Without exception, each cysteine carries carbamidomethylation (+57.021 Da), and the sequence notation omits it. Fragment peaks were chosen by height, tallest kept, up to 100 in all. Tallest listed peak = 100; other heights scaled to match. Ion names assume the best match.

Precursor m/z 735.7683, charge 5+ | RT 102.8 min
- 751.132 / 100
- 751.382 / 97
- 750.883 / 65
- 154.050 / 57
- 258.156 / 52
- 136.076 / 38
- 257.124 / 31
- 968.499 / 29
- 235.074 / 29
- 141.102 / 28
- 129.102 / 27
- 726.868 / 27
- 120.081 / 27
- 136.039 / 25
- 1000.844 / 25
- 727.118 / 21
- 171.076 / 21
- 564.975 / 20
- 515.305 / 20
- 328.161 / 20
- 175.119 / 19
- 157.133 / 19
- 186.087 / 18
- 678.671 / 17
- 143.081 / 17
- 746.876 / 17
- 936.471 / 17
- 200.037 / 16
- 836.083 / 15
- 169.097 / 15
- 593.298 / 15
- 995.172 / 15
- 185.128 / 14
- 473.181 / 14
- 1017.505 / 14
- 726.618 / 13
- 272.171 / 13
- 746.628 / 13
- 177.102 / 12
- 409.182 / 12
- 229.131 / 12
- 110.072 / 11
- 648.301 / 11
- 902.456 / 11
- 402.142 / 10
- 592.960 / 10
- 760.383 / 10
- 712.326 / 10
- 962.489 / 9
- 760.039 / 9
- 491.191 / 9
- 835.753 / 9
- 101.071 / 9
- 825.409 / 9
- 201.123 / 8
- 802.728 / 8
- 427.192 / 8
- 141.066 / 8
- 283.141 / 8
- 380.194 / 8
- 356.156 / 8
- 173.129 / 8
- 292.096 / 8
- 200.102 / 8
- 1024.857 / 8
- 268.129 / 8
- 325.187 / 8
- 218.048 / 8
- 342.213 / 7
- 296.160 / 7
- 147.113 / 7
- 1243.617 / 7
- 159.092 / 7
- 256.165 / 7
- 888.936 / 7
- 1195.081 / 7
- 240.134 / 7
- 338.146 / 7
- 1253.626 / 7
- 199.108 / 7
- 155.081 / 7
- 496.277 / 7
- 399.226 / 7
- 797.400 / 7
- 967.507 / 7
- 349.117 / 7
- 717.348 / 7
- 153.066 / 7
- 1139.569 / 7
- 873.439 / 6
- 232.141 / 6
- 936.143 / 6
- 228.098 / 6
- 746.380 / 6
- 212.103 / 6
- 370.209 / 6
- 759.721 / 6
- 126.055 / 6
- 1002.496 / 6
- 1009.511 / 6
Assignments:
- 258.156: y4++
- 136.076: imm(Y)
- 257.124: int GGAA
- 235.074: b2
- 120.081: imm(F)
- 1000.844: y25+++
- 171.076: b2-CH4SO
- 515.305: y4
- 175.119: y1
- 186.087: int GGA
- 678.671: y16+++
- 936.471: y23+++ 13C
- 836.083: y20+++ 13C
- 593.298: y14+++ 13C
- 473.181: b6-H2O
- 1017.505: y16++
- 272.171: y2
- 648.301: y10++
- 902.456: y22+++
- 402.142: b5-H2O
- 592.960: y14+++
- 491.191: b6
- 835.753: y20+++
- 802.728: y19+++
- 427.192: b6-CH4SO
- 380.194: y6++
- 356.156: b5-CH4SO
- 292.096: b3
- 200.102: int GAA
- 296.160: int PPT
- 256.165: int AAI
- 888.936: y14++
- 1195.081: y19-NH3++
- 496.277: int PPTSL
- 399.226: int PTSL
- 349.117: b4
- 873.439: y21+++
- 936.143: y23+++
- 228.098: b3-CH4SO
First choice: SM(+15.99)GGAAIAPPTSLVEKDKELPRDFPYEEDSRPR (0.99)
PTMs: oxidation on M2 | Molecular formula: C159H252N44O54S | Bonds covered: 17 of 32 | Source protein: Splicing factor 45 (RBM17, Q96I25) | Stretches of unproven order: S1-M2, I7-A8, E15-D17, K18-E19, L20-D23, F24-E27, E28-D29, S30-R31

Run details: Species of origin: Homo sapiens. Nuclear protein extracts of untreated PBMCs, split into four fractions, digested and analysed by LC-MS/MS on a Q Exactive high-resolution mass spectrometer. The sample: material: peripheral blood mononuclear cells; treatment: untreated control; extract: nuclear proteins; method: Q Exactive LC-MS/MS. Proteins were cut into peptides with trypsin. The peptide ions were fragmented by HCD.